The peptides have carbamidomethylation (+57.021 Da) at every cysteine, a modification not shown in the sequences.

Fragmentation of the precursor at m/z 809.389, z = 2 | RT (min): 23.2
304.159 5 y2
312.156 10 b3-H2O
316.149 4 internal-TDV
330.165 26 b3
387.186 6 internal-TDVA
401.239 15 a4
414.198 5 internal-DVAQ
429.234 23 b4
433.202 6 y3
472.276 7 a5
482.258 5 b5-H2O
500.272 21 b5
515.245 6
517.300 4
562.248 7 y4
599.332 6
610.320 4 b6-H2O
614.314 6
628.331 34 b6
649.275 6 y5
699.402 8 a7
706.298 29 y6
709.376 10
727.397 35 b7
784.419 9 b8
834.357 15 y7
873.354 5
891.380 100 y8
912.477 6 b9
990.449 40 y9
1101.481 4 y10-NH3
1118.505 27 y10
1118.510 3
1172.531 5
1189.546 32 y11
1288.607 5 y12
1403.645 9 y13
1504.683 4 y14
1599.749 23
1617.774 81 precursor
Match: LTDVAQVGQGSEEER
ID confidence: 99%
PTMs: none
Monoisotopic mass: 1616.7642 Da
Explained intensity: 90%
Backbone bonds with an ion: 13 of 14
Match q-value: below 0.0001
Source protein: Cation/multidrug efflux pump AcrB (acrB, A0A0H3CCS3)
Position in protein: 269-283
Order taken from the database: E14-R15

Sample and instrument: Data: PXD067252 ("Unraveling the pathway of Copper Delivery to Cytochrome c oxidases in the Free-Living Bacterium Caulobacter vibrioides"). Sample source (organism): Caulobacter vibrioides NA1000. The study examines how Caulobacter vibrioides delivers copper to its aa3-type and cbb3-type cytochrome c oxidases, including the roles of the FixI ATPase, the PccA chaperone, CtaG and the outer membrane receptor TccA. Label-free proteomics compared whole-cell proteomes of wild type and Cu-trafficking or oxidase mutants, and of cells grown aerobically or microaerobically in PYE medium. Sample details: strain: NA1000; material: whole cells. Proteins were cut into peptides with trypsin. Instrument used: timsTOF Pro.